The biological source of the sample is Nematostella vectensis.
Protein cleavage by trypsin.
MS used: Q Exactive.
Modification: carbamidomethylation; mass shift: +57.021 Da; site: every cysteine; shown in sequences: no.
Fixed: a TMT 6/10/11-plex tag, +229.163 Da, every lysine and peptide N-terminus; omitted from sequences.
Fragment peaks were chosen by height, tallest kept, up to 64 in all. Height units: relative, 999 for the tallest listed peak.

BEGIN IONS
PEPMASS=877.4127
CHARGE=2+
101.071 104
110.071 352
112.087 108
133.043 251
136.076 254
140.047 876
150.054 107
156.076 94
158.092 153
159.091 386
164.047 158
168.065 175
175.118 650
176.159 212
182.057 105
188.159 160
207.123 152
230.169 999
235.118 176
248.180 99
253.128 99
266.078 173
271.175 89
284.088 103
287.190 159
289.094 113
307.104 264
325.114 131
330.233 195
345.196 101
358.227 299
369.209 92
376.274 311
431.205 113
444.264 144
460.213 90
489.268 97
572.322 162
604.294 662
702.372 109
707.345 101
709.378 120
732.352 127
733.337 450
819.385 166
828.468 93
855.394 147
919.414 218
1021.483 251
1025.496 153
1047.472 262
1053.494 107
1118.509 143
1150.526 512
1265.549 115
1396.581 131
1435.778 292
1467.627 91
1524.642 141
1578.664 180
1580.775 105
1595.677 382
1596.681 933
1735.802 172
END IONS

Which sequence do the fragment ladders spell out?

The 2+ precursor at m/z 877.4127 corresponds to a neutral mass of 1752.811 Da.

y ladder (C-terminus first), start = water + proton (19.018):
y1 175.118: +156.100 = R
y 707.345: +532.227 = a gap that this step does not resolve
y 1021.483: +314.138 = perhaps Q + W (order unknown)
y 1150.526: +129.043 = E
y 1265.549: +115.023 = D
y 1396.581: +131.032 = M
y 1467.627: +71.046 = A
From the end of the y ladder to the whole peptide (MH+): 286.19 = G with the terminal +229.16

b ladder, read from the N-terminal end, beginning with a proton (1.007):
b1 287.190: +286.183 = G with the terminal +229.16
b2 358.227: +71.037 = A
b3 489.268: +131.041 = M
b4 604.294: +115.026 = D
b5 733.337: +129.043 = E
b6 919.414: +186.077 = W
b7 1047.472: +128.058 = Q
b8 1118.509: +71.037 = A

Joining the ladders at b 1118.509 and y 175.118: 461.20 = a gap that this step does not resolve

What the steps support is GAMDEWQA[461.20 Da]R; they leave the rest open.

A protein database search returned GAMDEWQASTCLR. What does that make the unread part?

461.20: STC(cam)L, 461.194 by calculation
Peptide mass: 1752.813 Da (calculated).

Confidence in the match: 0.99
Peak identities: {"y1": 175.12, "y6": 707.35, "y8": 1021.48, "y9": 1150.53, "y10": 1265.55, "y11": 1396.58, "y12": 1467.63, "b1": 287.19, "b2": 358.23, "b3": 489.27, "b4": 604.29, "b5": 733.34, "b6": 919.41, "b7": 1047.47, "b8": 1118.51, "y1-NH3": 158.09, "y2-NH3": 271.18, "y3-NH3": 431.21, "a2": 330.23, "imm(Q)": 101.07, "imm(R-NH3)": 112.09, "imm(C(cam))": 133.04, "imm(W)": 159.09, "whole tag": 230.17}